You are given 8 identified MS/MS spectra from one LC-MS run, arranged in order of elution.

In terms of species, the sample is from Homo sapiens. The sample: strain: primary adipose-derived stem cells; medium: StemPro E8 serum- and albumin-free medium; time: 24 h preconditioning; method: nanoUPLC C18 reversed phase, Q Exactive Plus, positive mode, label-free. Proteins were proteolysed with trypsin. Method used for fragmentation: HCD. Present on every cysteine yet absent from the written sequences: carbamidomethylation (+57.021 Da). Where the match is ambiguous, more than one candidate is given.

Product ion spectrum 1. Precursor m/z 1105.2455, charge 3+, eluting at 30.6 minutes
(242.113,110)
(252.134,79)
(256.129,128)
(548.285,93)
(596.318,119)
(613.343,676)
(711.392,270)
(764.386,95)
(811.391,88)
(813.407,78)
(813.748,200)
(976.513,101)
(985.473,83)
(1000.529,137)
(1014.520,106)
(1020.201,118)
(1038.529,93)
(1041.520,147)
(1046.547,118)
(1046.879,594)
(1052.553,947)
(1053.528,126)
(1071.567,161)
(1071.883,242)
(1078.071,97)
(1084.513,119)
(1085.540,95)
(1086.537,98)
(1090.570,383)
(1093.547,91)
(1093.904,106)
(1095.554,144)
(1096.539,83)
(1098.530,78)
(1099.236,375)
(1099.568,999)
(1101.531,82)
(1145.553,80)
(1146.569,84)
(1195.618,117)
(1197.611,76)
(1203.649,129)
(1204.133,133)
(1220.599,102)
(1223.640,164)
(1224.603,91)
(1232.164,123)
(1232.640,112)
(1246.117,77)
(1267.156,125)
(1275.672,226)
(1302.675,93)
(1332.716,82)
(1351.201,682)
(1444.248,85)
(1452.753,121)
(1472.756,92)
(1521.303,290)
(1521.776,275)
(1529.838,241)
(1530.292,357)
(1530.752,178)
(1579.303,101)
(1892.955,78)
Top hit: TGPPGPSGISGPPGPPGPAGKEGLRGPRGDQGPVGR
Confidence: fairly confident
Protein match: Collagen alpha-2(I) chain (COL1A2, P08123); Residues: 795-830
Fragment ions:
- internal-GPS, 242.113
- internal-GPP, 252.134
- b3, 256.129
- y11++, 548.285
- y6-NH3, 596.318
- y6, 613.343
- y14++, 711.392
- b9, 764.386
- y33+++, 1020.201
- y10, 1038.529
- y34+++, 1052.553
- y35+++, 1071.567
- y22++, 1078.071
- y11, 1095.554
- parent-H2O+++, 1099.236
- parent-NH3+++, 1099.568
- y25++, 1203.649
- y26-NH3++, 1223.640
- y26++, 1232.164
- y27-NH3++, 1267.156
- y27++, 1275.672
- b30++, 1351.201
- y31-NH3++, 1444.248
- y31++, 1452.753
- y32-NH3++, 1472.756
- y33-NH3++, 1521.303
- b22, 1892.955

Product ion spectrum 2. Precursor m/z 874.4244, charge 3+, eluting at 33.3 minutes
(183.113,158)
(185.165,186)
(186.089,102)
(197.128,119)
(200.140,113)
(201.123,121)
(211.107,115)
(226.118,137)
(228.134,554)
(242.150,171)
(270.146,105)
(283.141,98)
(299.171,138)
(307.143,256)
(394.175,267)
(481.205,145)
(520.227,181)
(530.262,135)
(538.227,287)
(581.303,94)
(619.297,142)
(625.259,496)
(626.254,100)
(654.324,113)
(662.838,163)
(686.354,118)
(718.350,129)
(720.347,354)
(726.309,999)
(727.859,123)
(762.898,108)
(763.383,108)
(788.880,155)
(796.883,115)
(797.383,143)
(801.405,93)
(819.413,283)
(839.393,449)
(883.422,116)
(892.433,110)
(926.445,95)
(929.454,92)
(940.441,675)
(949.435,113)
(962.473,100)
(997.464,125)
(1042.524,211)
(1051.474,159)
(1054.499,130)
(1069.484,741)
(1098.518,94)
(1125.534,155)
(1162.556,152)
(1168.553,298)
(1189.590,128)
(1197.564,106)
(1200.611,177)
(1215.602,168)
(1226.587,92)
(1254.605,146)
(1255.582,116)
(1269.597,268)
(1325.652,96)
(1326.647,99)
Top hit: INAGASRKEDFYTVETITSGSSCK
Confidence: confident
Protein match: Olfactomedin-like protein 2B (OLFML2B, Q68BL8); Residues: 92-115
Fragment ions:
- internal-TV-H2O, 183.113
- internal-NA, 186.089
- a2, 200.140
- internal-TV, 201.123
- b2-NH3, 211.107
- b2, 228.134
- b3, 299.171
- y2, 307.143
- y3, 394.175
- y4, 481.205
- y5, 538.227
- y6, 625.259
- b13-H2O++, 718.350
- y7, 726.309
- y8, 839.393
- b16-NH3++, 883.422
- y9, 940.441
- b10, 1042.524
- y10-H2O, 1051.474
- y18++, 1054.499
- y10, 1069.484
- y11, 1168.553
- b11, 1189.590
- y22++, 1197.564
- y12, 1269.597

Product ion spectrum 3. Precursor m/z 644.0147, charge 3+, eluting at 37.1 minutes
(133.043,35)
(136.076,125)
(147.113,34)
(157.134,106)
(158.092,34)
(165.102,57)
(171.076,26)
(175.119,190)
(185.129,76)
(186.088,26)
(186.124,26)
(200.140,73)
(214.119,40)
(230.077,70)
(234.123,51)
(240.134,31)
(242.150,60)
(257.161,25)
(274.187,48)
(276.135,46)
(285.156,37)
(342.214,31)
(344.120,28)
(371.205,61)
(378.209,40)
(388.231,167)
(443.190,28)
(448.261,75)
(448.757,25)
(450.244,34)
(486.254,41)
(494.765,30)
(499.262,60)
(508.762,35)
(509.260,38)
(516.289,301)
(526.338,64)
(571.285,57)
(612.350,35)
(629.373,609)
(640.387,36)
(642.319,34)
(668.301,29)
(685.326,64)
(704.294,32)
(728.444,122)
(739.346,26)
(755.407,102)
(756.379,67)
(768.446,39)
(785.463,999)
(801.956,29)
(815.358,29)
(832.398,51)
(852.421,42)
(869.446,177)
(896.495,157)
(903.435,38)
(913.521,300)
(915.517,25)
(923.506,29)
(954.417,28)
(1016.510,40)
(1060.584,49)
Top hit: IAKGGVNDNFQGVLQNVR with an M+1 precursor
Confidence: fairly confident
Protein match: Thrombospondin-1 (THBS1, P07996); Residues: 199-216
Fragment ions:
- a2, 157.134
- y1-NH3, 158.092
- y1, 175.119
- b2, 185.129
- internal-QG, 186.088
- internal-KG, 186.124
- internal-AK, 200.140
- internal-VN, 214.119
- internal-ND, 230.077
- internal-LQ, 242.150
- y2-NH3, 257.161
- y2, 274.187
- internal-FQ, 276.135
- internal-QGV, 285.156
- internal-KGGV, 342.214
- internal-NDN, 344.120
- y3-NH3, 371.205
- b8++, 378.209
- y3, 388.231
- internal-VNDN, 443.190
- y8-NH3++, 448.757
- y4-NH3, 499.262
- b10++, 508.762
- b10++ 13C, 509.260
- y4, 516.289
- b6, 526.338
- y5-NH3, 612.350
- y5, 629.373
- b13-NH3++, 642.319
- y6, 728.444
- b8, 755.407
- y7, 785.463
- b9-NH3, 852.421
- b9, 869.446
- y8-NH3, 896.495
- y8, 913.521
- b10, 1016.510
- y9, 1060.584

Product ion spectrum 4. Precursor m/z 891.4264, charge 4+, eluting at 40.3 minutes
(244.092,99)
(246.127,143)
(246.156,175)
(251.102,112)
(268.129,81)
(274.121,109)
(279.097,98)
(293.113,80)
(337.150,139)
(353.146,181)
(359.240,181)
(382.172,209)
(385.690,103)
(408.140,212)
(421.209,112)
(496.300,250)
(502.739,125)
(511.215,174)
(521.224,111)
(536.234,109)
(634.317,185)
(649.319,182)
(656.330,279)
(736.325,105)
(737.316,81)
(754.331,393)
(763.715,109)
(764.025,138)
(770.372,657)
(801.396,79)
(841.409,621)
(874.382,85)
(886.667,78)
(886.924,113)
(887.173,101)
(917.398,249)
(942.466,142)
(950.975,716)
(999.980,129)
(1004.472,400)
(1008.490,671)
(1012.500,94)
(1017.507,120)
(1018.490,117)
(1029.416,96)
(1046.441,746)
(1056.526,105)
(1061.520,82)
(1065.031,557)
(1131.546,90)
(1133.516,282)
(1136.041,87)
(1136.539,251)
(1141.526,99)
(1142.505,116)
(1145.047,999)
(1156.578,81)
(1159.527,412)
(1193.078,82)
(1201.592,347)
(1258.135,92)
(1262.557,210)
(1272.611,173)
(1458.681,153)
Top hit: [+42.0106]-NLNEKDYELLCLDGTRKPVEEYANCHLAR
Confidence: fairly confident
Protein match: Serotransferrin (TF, P02787); Residues: 572-600
Fragment ions:
- internal-NE, 244.092
- internal-LC-CO, 246.127
- y2, 246.156
- internal-DY-CO, 251.102
- internal-LC, 274.121
- internal-DY, 279.097
- internal-YE, 293.113
- y3, 359.240
- y6++, 385.690
- internal-DYE, 408.140
- y7++, 421.209
- y4, 496.300
- y8++, 502.739
- internal-DYEL, 521.224
- internal-EKDY, 536.234
- y16+++, 634.317
- y5, 656.330
- y6, 770.372
- y20+++, 801.396
- y7, 841.409
- parent-H2O++++, 886.924
- parent-NH3++++, 887.173
- y16-NH3++, 942.466
- y16++, 950.975
- y17-NH3++, 999.980
- y8, 1004.472
- y17++, 1008.490
- y25+++, 1017.507
- y18-NH3++, 1056.526
- y18++, 1065.031
- y9, 1133.516
- y19-H2O++, 1136.041
- y19-NH3++, 1136.539
- y19++, 1145.047
- y20-NH3++, 1193.078
- y20++, 1201.592
- y21++, 1258.135
- y10, 1262.557
- y12, 1458.681

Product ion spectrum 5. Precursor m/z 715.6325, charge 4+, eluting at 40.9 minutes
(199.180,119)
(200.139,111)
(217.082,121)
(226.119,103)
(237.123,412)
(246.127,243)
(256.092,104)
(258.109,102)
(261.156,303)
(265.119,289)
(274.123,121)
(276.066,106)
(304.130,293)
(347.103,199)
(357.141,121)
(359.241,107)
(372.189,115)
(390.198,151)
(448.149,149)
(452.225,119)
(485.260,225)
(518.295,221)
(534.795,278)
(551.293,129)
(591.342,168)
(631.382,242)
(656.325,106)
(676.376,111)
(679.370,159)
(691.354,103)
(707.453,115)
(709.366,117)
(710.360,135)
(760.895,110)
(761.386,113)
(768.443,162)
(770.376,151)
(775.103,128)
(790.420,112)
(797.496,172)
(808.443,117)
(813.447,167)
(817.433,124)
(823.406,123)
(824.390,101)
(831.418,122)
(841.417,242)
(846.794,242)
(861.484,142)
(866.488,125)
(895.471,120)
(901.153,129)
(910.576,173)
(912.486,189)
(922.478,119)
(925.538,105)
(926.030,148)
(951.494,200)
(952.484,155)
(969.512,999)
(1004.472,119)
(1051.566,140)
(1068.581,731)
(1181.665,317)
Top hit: GTYTDCAIKKGLEQLLVGGSHLKENK
Confidence: confident
Protein match: Collagen alpha-1(VI) chain (COL6A1, P12109); Residues: 126-151
Fragment ions:
- internal-TD, 217.082
- internal-TY-CO, 237.123
- internal-EQ, 258.109
- y2, 261.156
- internal-TY, 265.119
- internal-DC, 276.066
- b3-H2O, 304.130
- internal-DCA, 347.103
- y3-H2O, 372.189
- y3, 390.198
- internal-TDCA, 448.149
- y9++, 485.260
- y4, 518.295
- y10++, 534.795
- y11++, 591.342
- y5, 631.382
- b13-H2O++, 710.360
- y6, 768.443
- b15-NH3++, 831.418
- y23+++, 846.794
- y16++, 861.484
- y8-NH3, 895.471
- y24+++, 901.153
- y8, 912.486
- y17++, 925.538
- y9-H2O, 951.494
- y9-NH3, 952.484
- y9, 969.512
- y10-NH3, 1051.566
- y10, 1068.581
- y11, 1181.665

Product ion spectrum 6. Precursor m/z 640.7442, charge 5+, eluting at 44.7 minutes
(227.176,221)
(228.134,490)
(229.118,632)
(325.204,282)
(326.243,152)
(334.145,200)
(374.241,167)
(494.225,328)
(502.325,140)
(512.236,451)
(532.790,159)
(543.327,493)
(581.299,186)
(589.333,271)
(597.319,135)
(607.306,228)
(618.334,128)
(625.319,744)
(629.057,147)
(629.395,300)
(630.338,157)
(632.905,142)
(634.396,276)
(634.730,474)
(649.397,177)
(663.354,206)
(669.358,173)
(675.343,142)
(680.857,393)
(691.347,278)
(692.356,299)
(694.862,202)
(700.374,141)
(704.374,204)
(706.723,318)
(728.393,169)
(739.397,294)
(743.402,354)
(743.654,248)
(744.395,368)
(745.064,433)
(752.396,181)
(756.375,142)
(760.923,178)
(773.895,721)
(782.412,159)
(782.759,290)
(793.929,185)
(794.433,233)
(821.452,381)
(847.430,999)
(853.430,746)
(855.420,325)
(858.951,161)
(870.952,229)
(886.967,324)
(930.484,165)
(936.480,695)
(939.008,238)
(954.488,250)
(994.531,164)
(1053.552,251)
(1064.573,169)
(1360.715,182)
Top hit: DLPPDTTLLDLQNNKITEIKDGDFKNLK with an M+1 precursor
Confidence: fairly confident
Protein match: Decorin (DCN, P07585); Residues: 78-105
Fragment ions:
- b2, 229.118
- y5++, 325.204
- y3, 374.241
- internal-PPDTT, 512.236
- y9++, 532.790
- y10++, 589.333
- internal-PPDTTL, 625.319
- y5, 649.397
- y12++, 704.374
- y18+++, 706.723
- y19+++, 745.064
- y13++, 760.923
- y20+++, 782.759
- y7, 821.452
- b8, 853.430
- y8, 936.480
- y16++, 939.008
- y17-NH3++, 994.531
- y9, 1064.573

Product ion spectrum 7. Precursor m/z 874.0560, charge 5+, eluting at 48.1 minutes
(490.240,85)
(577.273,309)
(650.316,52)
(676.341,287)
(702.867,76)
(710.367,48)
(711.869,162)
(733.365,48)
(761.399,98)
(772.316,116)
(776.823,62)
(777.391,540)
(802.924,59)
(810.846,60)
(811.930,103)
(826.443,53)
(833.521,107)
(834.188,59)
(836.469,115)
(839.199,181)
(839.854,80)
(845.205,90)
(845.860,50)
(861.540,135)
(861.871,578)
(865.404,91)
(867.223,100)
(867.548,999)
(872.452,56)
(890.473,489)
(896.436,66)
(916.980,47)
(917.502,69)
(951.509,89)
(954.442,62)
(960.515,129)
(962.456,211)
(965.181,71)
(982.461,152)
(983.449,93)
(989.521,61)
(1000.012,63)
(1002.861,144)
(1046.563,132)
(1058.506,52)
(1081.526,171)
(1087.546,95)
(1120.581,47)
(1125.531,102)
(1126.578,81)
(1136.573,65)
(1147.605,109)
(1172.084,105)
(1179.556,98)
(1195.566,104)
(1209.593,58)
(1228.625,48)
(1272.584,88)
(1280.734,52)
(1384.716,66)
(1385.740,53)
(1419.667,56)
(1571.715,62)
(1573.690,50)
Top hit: DGQERDAPIVNKVVTPLSPPTNLHLEANPDTGVLTVSWER with an M+1 precursor
Confidence: fairly confident
Protein match: Fibronectin (FN1, P02751); Residues: 1158-1197
Fragment ions:
- y3, 490.240
- y4, 577.273
- y5, 676.341
- b13-H2O++, 702.867
- b13++, 711.869
- b14++, 761.399
- b7, 772.316
- y6, 777.391
- b15-H2O++, 802.924
- b15++, 811.930
- y7-H2O, 872.452
- y7, 890.473
- b18-H2O++, 951.509
- b18++, 960.515
- b9, 982.461
- b28+++, 1002.861
- y9, 1046.563
- b10, 1081.526
- y20++, 1126.578
- y10, 1147.605
- b11, 1195.566

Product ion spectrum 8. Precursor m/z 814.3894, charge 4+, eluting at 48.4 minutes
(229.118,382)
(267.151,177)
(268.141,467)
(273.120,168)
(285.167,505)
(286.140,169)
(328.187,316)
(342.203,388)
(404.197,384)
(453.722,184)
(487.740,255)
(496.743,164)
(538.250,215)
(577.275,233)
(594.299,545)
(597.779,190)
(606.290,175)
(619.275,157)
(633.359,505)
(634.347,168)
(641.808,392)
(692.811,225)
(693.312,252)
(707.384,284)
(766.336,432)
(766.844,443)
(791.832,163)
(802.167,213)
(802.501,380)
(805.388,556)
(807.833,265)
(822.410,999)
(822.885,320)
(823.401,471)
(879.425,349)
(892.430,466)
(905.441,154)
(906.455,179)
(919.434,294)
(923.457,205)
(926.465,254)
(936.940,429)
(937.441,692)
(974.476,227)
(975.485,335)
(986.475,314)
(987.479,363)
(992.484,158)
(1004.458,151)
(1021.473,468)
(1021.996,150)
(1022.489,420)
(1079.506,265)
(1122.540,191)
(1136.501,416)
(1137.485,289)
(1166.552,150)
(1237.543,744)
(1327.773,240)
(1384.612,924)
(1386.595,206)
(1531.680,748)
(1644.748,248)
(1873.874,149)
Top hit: QRPPDLDTSSNAVDLLFFTDESGDSRGWK with an M+1 precursor
Confidence: fairly confident
Protein match: Complement C1r subcomponent (C1R, P00736); Residues: 271-299
Fragment ions:
- internal-DL, 229.118
- b2-NH3, 268.141
- internal-SNA, 273.120
- b2, 285.167
- internal-AVD, 286.140
- internal-VDL, 328.187
- internal-DLL, 342.203
- b8-NH3++, 453.722
- b9-H2O++, 496.743
- internal-PPDLD, 538.250
- b5-NH3, 577.275
- b5, 594.299
- b11-NH3++, 597.779
- b11++, 606.290
- y11++, 619.275
- b12++, 641.808
- y12++, 692.811
- y12++ 13C, 693.312
- b6, 707.384
- y13++, 766.336
- y13++ 13C, 766.844
- y7, 805.388
- b7, 822.410
- y14++, 822.885
- y15++, 879.425
- y8, 892.430
- b8-H2O, 905.441
- b8, 923.457
- b17-H2O++, 926.465
- y16++, 936.940
- y16++ 13C, 937.441
- y17++, 986.475
- b9-H2O, 992.484
- y9, 1021.473
- y18++, 1021.996
- y18++ 13C, 1022.489
- b10-H2O, 1079.506
- y20++, 1122.540
- y10, 1136.501
- y11, 1237.543
- y12, 1384.612
- y13, 1531.680
- y14, 1644.748